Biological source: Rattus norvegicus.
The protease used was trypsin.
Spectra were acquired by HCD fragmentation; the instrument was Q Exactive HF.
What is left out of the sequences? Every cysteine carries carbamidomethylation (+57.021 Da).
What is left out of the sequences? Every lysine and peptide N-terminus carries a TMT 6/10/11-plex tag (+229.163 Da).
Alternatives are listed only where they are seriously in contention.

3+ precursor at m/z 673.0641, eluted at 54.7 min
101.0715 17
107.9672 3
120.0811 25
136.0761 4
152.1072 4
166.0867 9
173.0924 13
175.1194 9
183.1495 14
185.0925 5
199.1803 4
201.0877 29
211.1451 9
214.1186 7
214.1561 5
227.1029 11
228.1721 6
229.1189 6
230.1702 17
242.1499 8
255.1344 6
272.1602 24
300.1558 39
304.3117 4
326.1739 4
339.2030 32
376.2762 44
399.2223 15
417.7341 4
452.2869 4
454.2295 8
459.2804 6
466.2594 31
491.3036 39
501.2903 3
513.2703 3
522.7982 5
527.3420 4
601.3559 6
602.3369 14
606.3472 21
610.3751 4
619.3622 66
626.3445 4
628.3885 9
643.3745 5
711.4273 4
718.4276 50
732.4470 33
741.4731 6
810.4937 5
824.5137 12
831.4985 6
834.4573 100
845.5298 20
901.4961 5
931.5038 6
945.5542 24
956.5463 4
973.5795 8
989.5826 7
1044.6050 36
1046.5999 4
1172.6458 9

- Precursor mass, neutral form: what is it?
  2016.170 Da, the result of (m/z minus 1.00728) times 3.

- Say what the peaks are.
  [(376.2762, "y1"), (491.3036, "y2"), (619.3622, "y3"), (732.4470, "y4"), (845.5298, "y5"), (973.5795, "y6"), (459.2804, "b2"), (606.3472, "b3"), (834.4573, "b5"), (931.5038, "b6"), (1044.6050, "b7"), (1172.6458, "b8"), (601.3559, "y3-H2O"), (602.3369, "y3-NH3"), (183.1495, "internal-PL-CO"), (211.1451, "internal-PL"), (214.1561, "internal-LQ-CO"), (229.1189, "internal-ID"), (242.1499, "internal-LQ"), (326.1739, "internal-IDP"), (339.2030, "internal-PLQ"), (452.2869, "internal-PLQL"), (454.2295, "internal-DPLQ"), (101.0715, "Imm-Q"), (120.0811, "Imm-F"), (230.1702, "whole tag")]

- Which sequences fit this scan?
  QTFIDPLQLLQDK, 99%